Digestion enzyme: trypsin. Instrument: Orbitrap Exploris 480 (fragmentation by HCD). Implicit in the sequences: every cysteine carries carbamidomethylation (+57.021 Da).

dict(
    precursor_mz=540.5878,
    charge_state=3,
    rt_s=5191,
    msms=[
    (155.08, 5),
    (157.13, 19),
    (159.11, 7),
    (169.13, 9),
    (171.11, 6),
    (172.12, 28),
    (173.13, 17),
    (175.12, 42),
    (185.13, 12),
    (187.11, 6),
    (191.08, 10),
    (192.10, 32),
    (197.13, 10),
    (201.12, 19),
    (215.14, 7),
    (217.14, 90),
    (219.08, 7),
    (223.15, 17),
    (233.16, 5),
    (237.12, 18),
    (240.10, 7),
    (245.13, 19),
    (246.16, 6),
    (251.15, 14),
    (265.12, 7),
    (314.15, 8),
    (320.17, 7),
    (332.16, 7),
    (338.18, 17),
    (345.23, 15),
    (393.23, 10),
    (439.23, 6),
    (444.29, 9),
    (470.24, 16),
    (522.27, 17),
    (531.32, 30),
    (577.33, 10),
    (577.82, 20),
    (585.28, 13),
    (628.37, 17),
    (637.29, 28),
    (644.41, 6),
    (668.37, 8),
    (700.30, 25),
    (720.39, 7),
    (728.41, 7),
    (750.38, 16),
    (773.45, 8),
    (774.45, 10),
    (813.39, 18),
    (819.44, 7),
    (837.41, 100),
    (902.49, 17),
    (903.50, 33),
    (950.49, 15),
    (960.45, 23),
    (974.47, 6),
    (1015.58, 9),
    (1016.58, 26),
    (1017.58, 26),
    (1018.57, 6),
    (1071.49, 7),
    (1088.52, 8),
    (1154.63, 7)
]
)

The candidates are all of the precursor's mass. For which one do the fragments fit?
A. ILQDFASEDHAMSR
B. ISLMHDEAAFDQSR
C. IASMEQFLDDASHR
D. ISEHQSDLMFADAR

C
Count of matched b and y ions: 1 for A, 2 for B, 8 for C and 3 for D.

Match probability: 0.99
Labelled peaks:
157.13	a2
175.12	y1
185.13	b2
470.24	y4
585.28	y5
700.30	y6
813.39	y7
960.45	y8
1071.49	y9-NH3
1088.52	y9
Further peaks fit a co-eluting peptide: YTSIHIEELSVVAR/3 at m/z 539.63, with y2 246.16, b2 265.12, y3 345.23, y4 444.29, y5 531.32, y6 644.41, y7 773.45, y8 902.49, y9 1015.58